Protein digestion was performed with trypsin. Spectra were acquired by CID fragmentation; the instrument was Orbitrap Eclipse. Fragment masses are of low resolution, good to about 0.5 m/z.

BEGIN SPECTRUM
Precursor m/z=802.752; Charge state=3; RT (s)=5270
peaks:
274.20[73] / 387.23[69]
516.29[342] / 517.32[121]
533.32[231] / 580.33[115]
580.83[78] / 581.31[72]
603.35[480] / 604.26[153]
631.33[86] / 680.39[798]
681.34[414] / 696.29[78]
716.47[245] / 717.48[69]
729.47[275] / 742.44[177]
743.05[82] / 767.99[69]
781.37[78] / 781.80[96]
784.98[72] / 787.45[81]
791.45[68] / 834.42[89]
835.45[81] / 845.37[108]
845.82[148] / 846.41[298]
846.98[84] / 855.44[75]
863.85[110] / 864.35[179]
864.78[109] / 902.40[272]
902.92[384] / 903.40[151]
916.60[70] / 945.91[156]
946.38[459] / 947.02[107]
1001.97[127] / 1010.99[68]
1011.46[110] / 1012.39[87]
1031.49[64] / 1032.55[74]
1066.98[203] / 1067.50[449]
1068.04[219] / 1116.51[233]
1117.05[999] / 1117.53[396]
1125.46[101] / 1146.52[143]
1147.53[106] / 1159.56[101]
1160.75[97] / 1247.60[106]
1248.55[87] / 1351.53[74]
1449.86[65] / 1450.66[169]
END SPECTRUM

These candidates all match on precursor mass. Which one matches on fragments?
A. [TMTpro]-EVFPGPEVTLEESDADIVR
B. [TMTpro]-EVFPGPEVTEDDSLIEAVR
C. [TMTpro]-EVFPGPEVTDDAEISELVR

C, sequence [TMTpro]-EVFPGPEVTDDAEISELVR. Matched fragment ions of the b and y series: 10 for A, 10 for B and 15 for C.

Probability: 99%
Fragment matches:
y2: 274.20
y3: 387.23
y4: 516.29
y4 M+1: 517.32
b2: 533.32
b8(2+): 580.33
y5: 603.35
y5 M+1: 604.26
b9(2+): 631.33
b3: 680.39
b3 M+1: 681.34
y6: 716.47
y6 M+1: 717.48
y13-H2O(2+): 729.47
b12(2+): 781.80
b5: 834.42
y7: 845.37
b13(2+): 846.41
y16(2+): 864.35
b14(2+): 902.92
y8: 916.60
b15(2+): 946.38
b16(2+): 1010.99
y9: 1031.49
a7: 1032.55
b17(2+): 1067.50
b18(2+): 1117.05
y10: 1146.52
y10 M+1: 1147.53
b8: 1159.56
y11: 1247.60
y11 M+1: 1248.55